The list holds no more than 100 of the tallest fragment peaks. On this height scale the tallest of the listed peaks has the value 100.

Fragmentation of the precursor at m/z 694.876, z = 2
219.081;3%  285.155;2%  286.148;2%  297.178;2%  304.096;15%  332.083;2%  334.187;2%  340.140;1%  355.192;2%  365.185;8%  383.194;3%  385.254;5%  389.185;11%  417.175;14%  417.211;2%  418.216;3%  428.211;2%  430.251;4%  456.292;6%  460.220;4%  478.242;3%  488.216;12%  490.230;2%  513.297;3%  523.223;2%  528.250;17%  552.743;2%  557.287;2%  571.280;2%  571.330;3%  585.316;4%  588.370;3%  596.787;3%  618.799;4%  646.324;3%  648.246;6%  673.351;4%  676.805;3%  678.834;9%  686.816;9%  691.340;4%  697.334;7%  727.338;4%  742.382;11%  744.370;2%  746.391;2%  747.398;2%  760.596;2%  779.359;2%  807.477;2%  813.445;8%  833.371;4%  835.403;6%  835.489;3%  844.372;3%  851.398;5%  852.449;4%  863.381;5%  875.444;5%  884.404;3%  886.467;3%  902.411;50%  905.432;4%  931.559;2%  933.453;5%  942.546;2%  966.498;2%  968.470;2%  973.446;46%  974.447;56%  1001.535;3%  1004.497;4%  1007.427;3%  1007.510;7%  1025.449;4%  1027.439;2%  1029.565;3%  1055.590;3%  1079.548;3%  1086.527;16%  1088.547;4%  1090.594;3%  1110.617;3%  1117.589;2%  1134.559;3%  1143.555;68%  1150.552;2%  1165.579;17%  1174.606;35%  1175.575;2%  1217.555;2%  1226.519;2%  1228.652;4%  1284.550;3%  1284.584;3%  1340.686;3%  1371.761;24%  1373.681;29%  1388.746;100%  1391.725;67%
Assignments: none
Match: not identified

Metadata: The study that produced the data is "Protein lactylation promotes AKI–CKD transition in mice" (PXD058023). organism=Mus musculus. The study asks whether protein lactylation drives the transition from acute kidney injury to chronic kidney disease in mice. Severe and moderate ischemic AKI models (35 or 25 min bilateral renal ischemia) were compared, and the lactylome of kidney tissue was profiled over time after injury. The sample: material: kidney. The protease here was trypsin. The instrument in this experiment was timsTOF Pro. Fragment peaks have been charge-reduced to 1+ wherever their charge could be determined.